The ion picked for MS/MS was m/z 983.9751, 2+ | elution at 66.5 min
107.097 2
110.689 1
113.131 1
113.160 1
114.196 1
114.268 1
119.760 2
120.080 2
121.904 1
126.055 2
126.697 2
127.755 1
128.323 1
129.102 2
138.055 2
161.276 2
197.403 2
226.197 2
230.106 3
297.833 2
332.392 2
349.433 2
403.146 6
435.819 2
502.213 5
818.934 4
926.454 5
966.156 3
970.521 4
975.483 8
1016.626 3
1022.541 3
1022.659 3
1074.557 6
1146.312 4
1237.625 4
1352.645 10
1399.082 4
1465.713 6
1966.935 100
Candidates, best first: {"DSEAVLDYVMTRPDLDK": "90%"}
Elemental formula: C84H135N21O31S; Calculated mass: 1965.9354 Da; Backbone bonds with an ion: 7 of 16; Protein match: Protein ABHD13 (ABHD13, A7MB66); Protein's organism: Bos taurus; Order taken from the database: S2-A4, M10-K17
Annotated peaks:
mz,ion
129.102,y1-H2O
403.146,b4
502.213,b5
926.454,y16++
975.483,y8
1074.557,y9
1237.625,y10
1352.645,y11
1465.713,y12
1966.935,precursor

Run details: The sample analysed here came from Bos taurus. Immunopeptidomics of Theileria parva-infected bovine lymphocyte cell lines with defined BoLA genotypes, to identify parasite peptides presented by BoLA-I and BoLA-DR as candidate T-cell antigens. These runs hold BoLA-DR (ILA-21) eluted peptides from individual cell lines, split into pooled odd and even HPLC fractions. The workflow contained no protease digestion step.